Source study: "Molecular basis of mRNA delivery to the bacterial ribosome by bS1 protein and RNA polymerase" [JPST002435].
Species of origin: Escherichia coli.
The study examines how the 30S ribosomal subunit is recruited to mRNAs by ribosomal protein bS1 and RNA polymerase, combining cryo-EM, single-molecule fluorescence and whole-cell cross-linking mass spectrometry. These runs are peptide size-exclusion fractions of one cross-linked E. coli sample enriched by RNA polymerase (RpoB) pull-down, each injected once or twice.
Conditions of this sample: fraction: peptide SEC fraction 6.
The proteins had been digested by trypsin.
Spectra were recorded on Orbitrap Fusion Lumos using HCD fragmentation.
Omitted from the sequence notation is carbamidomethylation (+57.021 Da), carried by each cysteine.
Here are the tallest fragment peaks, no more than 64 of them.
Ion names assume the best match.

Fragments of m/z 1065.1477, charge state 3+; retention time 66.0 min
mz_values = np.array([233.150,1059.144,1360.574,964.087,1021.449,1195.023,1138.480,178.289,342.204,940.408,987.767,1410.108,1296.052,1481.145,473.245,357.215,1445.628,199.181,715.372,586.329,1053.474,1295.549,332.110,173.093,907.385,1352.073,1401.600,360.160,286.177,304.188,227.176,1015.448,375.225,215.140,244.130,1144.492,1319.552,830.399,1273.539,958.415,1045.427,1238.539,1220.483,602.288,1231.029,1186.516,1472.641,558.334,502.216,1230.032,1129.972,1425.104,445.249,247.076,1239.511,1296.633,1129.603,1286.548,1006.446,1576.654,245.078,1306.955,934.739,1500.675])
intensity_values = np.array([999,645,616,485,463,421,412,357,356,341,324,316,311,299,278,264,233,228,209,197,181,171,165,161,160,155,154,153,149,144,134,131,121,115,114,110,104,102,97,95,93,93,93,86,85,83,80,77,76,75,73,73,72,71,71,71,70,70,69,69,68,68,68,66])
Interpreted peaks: {"y2": 233.150, "y3": 304.188, "y4": 375.225, "b2": 227.176, "b3": 342.204, "b4": 473.245, "b5": 586.329, "b6": 715.372, "b7": 830.399, "b10": 1220.483, "b11": 1319.552, "b13": 1576.654, "b19^2+": 1138.480, "b20^2+": 1195.023, "b21^2+": 1238.539, "b22^2+": 1296.052, "b23^2+": 1360.574, "b24^2+": 1410.108, "b25^2+": 1445.628, "b26^2+": 1481.145, "y2-H2O": 215.140, "y3-H2O": 286.177, "y4-H2O": 357.215, "y22-H2O^2+": 1231.029, "y23-H2O^2+": 1295.549, "b19-NH3^2+": 1129.972, "b20-NH3^2+": 1186.516, "b21-NH3^2+": 1230.032, "b24-NH3^2+": 1401.600, "b26-NH3^2+": 1472.641, "a2": 199.181, "a4": 445.249, "a5": 558.334, "precursor-H2O^3+": 1059.144, "internal AT": 173.093, "internal AAT": 244.130, "internal ED": 245.078, "internal DM": 247.076, "internal SDE": 332.110, "internal IDM": 360.160}
Peptide: LIDMLEDCDDVQEVYHNGEISDEVAATL
Confidence in the match: near certain
Close rivals: n/a
PTMs: only the fixed ones; Elemental formula: C134H209N33O53S2; Theoretical neutral mass: 3192.4115 Da; Explained intensity: 69%; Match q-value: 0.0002; Protein's organism: Escherichia coli; Measured neutral mass: 3192.421 Da; Stretches of unproven order: C8-D10, Q12-E13, V14-E19, T27-L28